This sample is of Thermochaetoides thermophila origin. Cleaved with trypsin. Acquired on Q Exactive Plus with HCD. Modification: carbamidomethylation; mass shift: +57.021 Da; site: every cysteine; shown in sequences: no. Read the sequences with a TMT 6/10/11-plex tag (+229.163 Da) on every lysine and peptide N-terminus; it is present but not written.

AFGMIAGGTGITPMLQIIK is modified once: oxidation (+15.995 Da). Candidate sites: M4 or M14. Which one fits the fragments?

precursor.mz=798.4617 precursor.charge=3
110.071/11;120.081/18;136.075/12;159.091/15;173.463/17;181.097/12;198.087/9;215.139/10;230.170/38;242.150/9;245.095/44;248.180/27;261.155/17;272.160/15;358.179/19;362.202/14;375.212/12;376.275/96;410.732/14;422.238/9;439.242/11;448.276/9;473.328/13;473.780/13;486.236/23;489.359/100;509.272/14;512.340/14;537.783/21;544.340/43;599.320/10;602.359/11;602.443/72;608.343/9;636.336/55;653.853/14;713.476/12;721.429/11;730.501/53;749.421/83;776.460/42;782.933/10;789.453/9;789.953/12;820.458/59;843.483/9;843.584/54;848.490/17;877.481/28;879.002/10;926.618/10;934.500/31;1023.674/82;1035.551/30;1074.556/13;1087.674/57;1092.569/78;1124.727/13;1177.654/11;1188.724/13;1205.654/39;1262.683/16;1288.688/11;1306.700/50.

It is on M14, making the peptide AFGMIAGGTGITPM[Oxidation]LQIIK. For b5+ at 749.421, b6+ at 820.458 and b10+ at 1092.569, M14 gives a match and placement on M4 gives none.

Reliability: 0.99
Peak identities: y1+ 376.275; y2+ 489.359; y3+ 602.443; y4+ 730.501; y5+ 843.584; y7+ 1087.674; y7++ 544.340; y8+ 1188.724; b2+ 448.276; b4+ 636.336; b5+ 749.421; b6+ 820.458; b7+ 877.481; b8+ 934.500; b9+ 1035.551; b10+ 1092.569; b11+ 1205.654; b12+ 1306.700; y4-NH3+ 713.476; y6-CH4SO+ 926.618; y7-CH4SO+ 1023.674; y7-CH4SO++ 512.340; y8-CH4SO+ 1124.727; y11-H2O++ 721.429; b10-H2O+ 1074.556; b12-H2O+ 1288.688; a4+ 608.343; a11+ 1177.654; internal IT 215.139; internal LQ 242.150; internal PM[Oxidation] 245.095; internal TGI 272.160; internal PM[Oxidation]L 358.179; internal PM[Oxidation]LQ 486.236; internal PM[Oxidation]LQI 599.320; imm(F) 120.081; cleaved tag 230.170